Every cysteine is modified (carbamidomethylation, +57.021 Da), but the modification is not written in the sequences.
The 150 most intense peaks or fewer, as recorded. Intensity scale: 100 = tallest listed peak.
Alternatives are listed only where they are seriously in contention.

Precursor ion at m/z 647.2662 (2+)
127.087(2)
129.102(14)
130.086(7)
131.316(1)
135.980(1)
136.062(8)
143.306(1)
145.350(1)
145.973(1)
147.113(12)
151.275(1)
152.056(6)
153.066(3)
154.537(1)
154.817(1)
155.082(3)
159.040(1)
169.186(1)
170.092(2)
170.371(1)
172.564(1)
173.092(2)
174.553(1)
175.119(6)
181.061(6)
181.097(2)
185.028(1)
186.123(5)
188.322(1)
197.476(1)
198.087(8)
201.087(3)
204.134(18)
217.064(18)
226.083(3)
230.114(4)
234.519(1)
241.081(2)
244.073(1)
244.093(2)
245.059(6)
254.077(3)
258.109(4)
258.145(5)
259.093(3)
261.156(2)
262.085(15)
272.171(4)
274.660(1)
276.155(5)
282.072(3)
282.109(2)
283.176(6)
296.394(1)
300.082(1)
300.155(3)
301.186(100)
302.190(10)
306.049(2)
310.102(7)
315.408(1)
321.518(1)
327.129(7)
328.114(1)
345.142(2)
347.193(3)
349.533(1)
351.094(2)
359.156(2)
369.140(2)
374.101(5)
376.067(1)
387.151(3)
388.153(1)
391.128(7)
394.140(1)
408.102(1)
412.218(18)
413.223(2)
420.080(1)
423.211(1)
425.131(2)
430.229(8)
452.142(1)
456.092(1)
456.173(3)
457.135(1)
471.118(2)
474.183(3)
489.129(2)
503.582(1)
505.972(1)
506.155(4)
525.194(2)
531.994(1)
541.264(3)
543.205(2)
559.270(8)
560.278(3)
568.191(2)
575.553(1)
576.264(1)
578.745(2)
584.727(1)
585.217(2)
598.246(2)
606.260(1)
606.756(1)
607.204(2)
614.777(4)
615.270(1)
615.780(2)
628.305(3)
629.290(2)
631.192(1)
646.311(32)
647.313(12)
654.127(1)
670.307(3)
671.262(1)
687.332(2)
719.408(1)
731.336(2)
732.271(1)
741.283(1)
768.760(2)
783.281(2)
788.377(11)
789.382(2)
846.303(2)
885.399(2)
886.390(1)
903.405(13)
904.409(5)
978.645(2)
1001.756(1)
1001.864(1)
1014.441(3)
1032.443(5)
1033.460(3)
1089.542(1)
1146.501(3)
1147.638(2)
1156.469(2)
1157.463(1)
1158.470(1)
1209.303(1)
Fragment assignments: y1 +K (147.113) | y2 +G (204.134) | y3 +P (301.186) | y4 +E (430.229) | y5 +E (559.270) | y6 +Q (687.332) | y7 +T (788.377) | y8 +D (903.405) | y9 +E (1032.443) | b2 +M(ox)N (262.085) | b3 +E (391.128) | b4 +D (506.155) | b5 +T (607.204) | y1-H2O (129.102) | y1-NH3 (130.086) | y2-H2O (186.123) | y3-H2O (283.176) | y4-H2O (412.218) | y5-H2O (541.264) | y6-NH3 (670.307) | y8-H2O (885.399) | y9-H2O (1014.441) | b2-CH4SO (198.087) | b2-H2O (244.073) | b2-NH3 (245.059) | b3-CH4SO (327.129) | b3-NH3 (374.101) | b4-NH3 (489.129) | b5-CH4SO (543.205) | b6-CH4SO (671.262) | precursor-CH4SO(2+) (615.270) | int(PG-CO) (127.087) | int(PG) (155.082) | int(NE-H2O) (226.083) | int(TQ) (230.114) | int(EE-H2O) (241.081) | int(NE) (244.093) | int(QE) (258.109) | int(EE) (259.093) | int(DTQ) (345.142) | int(TQE) (359.156) | int(QEE-H2O) (369.140) | int(QEE) (387.151) | int(EDTQ) (474.183) | y3 13C (302.190) | int(QEE) 13C (388.153) | y4-H2O 13C (413.223) | y5 13C (560.278) | y7 13C (789.382) | y8 13C (904.409)
Peptide: M(ox)NEDTQEEPGK
ID confidence: 99%
Modified residues: oxidation on M1; Monoisotopic mass: 1292.5191 Da; Bond coverage: 9 of 10

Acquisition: The sample comes from Homo sapiens. Sample details: clinical group: histologically normal; time: fetal; material: brain; extract: basic reversed-phase peptide fractionation; method: basic reversed-phase fractionation, LTQ Orbitrap Elite; fraction: 22. Cleavage enzyme: trypsin. MS2 fragmentation method: HCD.